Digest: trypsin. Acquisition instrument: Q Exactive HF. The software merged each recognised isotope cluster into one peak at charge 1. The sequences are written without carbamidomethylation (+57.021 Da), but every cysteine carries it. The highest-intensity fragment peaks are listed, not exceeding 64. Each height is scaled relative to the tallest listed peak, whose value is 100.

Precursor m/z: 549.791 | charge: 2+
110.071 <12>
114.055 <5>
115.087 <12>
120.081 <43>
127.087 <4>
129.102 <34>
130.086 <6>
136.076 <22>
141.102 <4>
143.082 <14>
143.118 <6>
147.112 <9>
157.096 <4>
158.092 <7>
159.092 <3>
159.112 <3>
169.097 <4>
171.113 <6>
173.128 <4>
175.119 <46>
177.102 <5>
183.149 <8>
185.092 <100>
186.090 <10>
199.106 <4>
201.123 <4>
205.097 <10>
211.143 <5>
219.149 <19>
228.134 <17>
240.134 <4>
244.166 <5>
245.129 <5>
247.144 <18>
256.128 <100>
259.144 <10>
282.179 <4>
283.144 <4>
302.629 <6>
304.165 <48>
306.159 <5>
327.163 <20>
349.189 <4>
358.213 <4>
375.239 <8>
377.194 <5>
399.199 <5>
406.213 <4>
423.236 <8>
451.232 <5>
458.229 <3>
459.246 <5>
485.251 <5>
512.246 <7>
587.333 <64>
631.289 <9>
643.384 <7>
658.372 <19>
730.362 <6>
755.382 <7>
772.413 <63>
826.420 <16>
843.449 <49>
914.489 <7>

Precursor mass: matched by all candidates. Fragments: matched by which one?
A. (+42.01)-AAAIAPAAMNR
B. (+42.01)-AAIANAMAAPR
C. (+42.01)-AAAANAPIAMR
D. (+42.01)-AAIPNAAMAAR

(+42.01)-AAAANAPIAMR (C). Matched b and y fragment ions: 7 for A, 5 for B, 13 for C and 4 for D.

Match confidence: confident, 99%
Fragment annotation:
y1+	175.119
y2+	306.159
y3+	377.194
y5+	587.333
y6+	658.372
y7+	772.413
y8+	843.449
y9+	914.489
b1+	114.055
b2+	185.092
b3+	256.128
b4+	327.163
b6+	512.246
y1-NH3+	158.092
y7-NH3+	755.382
y8-NH3+	826.420
a2+	157.096
a3+	228.134
internal AA-CO	115.087
internal AP-CO	141.102
internal AA	143.082
internal AP	169.097
internal PI-CO	183.149
internal PI	211.143
internal API	282.179